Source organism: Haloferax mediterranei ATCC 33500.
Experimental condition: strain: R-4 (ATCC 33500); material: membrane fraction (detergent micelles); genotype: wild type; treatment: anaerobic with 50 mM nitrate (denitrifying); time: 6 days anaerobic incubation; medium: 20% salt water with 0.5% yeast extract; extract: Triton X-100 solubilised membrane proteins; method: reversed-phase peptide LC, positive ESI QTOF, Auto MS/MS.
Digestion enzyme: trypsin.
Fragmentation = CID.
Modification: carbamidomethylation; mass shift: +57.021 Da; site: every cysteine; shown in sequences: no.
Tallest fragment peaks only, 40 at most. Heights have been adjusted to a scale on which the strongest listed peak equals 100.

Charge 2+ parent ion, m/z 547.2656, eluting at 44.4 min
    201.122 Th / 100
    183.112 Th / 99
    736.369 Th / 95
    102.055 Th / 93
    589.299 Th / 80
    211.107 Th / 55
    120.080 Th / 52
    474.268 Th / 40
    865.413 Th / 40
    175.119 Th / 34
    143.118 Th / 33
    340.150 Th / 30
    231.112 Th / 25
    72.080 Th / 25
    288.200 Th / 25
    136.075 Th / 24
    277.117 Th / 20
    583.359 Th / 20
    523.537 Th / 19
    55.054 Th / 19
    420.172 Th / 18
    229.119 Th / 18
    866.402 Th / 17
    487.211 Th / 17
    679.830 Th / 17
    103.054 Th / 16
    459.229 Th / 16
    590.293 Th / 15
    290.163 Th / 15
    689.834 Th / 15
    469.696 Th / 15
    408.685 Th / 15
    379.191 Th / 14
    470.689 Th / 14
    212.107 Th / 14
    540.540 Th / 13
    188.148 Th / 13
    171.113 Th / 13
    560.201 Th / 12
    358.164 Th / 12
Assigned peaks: y1 (175.119); y2 (288.200); y4 (474.268); y5 (589.299); y6 (736.369); y7 (865.413); b2 (229.119); b3 (358.164); b2-H2O (211.107); b3-H2O (340.150); b4-H2O (487.211); a1 (102.055); a2 (201.122); imm. V (72.080); imm. F (120.080)
Rank 1: EVEFDGEIR
Conf.: 99%
Modifications: none
Chemical formula: C47H72N12O18
Error: +7.2 ppm
Matched intensity: 58%
Bond coverage: 6 of 8
Species: Haloferax mediterranei
Measured neutral mass: 1092.517 Da